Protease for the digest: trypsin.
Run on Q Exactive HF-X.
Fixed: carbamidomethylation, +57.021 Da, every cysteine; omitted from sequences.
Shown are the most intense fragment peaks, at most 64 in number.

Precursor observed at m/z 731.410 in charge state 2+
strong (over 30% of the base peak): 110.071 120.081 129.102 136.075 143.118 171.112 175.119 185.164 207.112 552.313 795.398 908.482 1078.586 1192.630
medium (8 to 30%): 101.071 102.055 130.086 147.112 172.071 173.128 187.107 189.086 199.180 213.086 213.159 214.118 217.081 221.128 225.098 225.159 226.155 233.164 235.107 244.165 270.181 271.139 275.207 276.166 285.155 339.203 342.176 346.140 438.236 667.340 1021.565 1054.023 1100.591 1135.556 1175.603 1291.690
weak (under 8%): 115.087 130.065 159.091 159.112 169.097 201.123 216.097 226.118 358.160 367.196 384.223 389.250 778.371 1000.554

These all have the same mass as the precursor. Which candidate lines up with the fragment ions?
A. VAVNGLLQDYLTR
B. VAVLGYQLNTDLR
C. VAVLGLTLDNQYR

A. Matched fragment ions of the b and y series: 14 for A, 5 for B and 5 for C.

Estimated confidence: confident, 99%
Marked peaks:
- imm(Q), 101.071
- imm(Y), 136.075
- a2, 143.118
- b2, 171.112
- internal-NG, 172.071
- y1, 175.119
- internal-VN, 214.118
- b3, 270.181
- internal-VNG, 271.139
- y2, 276.166
- internal-AVN, 285.155
- internal-AVNG, 342.176
- b4-17, 367.196
- b4, 384.223
- y3, 389.250
- y4, 552.313
- y5, 667.340
- y6-17, 778.371
- y6, 795.398
- y7, 908.482
- y8, 1021.565
- y9, 1078.586
- y10-17, 1175.603
- y10, 1192.630
- y11, 1291.690